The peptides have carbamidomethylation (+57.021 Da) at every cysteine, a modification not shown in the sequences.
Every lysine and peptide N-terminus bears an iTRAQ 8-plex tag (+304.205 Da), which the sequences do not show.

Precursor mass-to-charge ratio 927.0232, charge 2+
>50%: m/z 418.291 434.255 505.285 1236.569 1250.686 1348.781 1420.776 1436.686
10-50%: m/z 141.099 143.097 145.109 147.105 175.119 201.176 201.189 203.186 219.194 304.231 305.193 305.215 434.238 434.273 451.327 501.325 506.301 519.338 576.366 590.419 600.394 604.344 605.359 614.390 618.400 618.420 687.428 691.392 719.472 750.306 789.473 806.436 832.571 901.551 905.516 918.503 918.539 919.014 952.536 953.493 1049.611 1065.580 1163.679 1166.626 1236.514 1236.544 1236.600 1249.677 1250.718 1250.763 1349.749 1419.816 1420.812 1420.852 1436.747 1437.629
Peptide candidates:
1. EAVSNFLTALSLQR - 99%
Modified residues: only the fixed ones | Explained intensity: 26% | Cleavages seen: 8 of 13 | Protein match: Peroxisomal biogenesis factor 5 like (PEX5L, A0ABI7YIV9) | Order taken from the database: N5-F6, A9-Q13
Peak labels: y1 at 175.12, b1 at 434.26, b2 at 505.29, a3 at 576.37, y6 at 687.43, b4 at 691.39, y8 at 901.55, prec-NH3^2+ at 918.50, b7 at 1065.58, b8 at 1166.63, y11 at 1249.68, y12 at 1348.78, y13 at 1419.82, b11-NH3 at 1420.78

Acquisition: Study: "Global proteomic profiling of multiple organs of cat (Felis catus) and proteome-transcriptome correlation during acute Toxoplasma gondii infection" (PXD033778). Taxon: Felis catus. Recorded for this sample: time: 7 days post-infection. For digestion, trypsin was used. Measurements were performed with TripleTOF 5600 as the instrument.